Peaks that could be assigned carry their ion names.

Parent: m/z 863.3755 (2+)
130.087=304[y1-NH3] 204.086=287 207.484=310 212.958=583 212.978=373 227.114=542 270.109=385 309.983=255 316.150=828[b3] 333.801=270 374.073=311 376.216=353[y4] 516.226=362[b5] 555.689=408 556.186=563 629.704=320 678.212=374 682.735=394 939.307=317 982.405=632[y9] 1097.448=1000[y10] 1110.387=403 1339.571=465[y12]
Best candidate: SDLAELDSC[Propionamide]TEDAGTK, very likely
Monoisotopic mass: 1724.7411 Da
Matched intensity: 39%
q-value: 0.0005

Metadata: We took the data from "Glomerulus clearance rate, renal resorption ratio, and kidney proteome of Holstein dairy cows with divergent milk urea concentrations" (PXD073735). organism=Bos taurus. Experimental condition: strain: German Holstein; material: kidney cortex and medulla; medium: total mixed ration, 15% crude protein. Proteins were proteolysed with trypsin. The instrument was Q Exactive HF.